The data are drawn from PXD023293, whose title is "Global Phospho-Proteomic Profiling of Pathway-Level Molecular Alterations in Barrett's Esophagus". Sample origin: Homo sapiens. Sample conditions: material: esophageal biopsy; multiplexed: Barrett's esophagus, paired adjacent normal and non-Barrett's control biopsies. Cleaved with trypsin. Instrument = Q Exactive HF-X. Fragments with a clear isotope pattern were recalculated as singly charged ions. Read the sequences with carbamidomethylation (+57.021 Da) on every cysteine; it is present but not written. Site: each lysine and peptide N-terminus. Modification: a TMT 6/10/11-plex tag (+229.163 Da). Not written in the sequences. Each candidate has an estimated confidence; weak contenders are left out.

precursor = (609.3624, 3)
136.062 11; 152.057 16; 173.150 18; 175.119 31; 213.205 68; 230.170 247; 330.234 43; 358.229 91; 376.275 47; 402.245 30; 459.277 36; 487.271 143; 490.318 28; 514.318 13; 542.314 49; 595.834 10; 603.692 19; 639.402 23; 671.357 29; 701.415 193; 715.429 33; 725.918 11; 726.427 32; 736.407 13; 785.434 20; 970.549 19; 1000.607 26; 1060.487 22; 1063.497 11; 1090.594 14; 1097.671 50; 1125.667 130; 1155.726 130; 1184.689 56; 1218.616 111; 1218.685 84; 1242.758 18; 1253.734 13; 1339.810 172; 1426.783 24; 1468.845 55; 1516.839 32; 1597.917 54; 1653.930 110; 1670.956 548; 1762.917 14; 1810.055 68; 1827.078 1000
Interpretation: QEPSPKPNNK
P(correct): 99%
Mods: only the fixed ones
Formula: C72[13C]12H139N18[15N]3O23
Calculated monoisotopic mass: 1825.0666 Da
Error: -0.7 ppm
Matched intensity: 36%
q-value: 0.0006
Taxon: Homo sapiens
Measured neutral mass: 1825.065 Da
Order taken from the database: P5-K6, P7-N8
Fragment annotation: 230.170 intact tag; 330.234 a1; 358.229 b1; 376.275 y1; 459.277 a2; 487.271 b2; 490.318 y2; 603.692 parent-NH3³⁺; 639.402 int. PSPK; 671.357 b4; 701.415 y4; 1097.671 a6; 1125.667 b6; 1155.726 y6; 1242.758 y7; 1339.810 y8; 1468.845 y9